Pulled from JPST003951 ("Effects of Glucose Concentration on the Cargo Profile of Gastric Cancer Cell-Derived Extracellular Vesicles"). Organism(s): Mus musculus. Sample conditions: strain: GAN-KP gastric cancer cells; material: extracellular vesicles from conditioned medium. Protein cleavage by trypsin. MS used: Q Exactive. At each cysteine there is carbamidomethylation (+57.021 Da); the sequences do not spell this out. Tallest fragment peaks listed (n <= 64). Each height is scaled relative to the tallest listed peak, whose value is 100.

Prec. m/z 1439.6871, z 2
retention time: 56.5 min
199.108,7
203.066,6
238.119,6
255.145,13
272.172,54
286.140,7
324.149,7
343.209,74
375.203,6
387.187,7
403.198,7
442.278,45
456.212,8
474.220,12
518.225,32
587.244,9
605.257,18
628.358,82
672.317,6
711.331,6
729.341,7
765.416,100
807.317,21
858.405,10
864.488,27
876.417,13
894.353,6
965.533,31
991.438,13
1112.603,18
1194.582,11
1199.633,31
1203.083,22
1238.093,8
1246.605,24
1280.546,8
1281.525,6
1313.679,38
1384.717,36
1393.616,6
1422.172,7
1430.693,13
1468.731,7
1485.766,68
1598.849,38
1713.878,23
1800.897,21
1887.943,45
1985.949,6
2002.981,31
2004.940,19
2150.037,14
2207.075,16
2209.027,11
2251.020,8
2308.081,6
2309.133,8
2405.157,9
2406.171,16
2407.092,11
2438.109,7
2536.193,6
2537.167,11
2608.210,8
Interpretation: TGLDSPTGFDSSDITANSFTVHWVAPR
ID confidence: secure
Calculated mass: 2877.3570 Da; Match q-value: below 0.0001; Taxon: Mus musculus
Peaks accounted for: int PT = 199.108, int DS = 203.066, y2-NH3 = 255.145, y2 = 272.172, int GLD = 286.140, int HW = 324.149, y3 = 343.209, b4 = 387.187, int PTGF = 403.198, y4 = 442.278, b5-H2O = 456.212, b5 = 474.220, int PTGFD = 518.225, int PTGFDS = 605.257, y5 = 628.358, b7 = 672.317, b8-H2O = 711.331, b8 = 729.341, y6 = 765.416, b9-H2O = 858.405, y7 = 864.488, b9 = 876.417, y8 = 965.533, b10 = 991.438, y9 = 1112.603, y22-NH3^2 = 1194.582, y10 = 1199.633, y22^2 = 1203.083, y23-NH3^2 = 1238.093, y23^2 = 1246.605, b13 = 1280.546, y11 = 1313.679, y12 = 1384.717, b14 = 1393.616, p-H2O^2 = 1430.693, y13-NH3 = 1468.731, y13 = 1485.766, y14 = 1598.849, y15 = 1713.878, y16 = 1800.897, y17 = 1887.943, y18-NH3 = 1985.949, y18 = 2002.981, y19 = 2150.037, y20 = 2207.075, b22 = 2251.020, y21 = 2308.081, y22 = 2405.157, y22 13C = 2406.171, b24 = 2536.193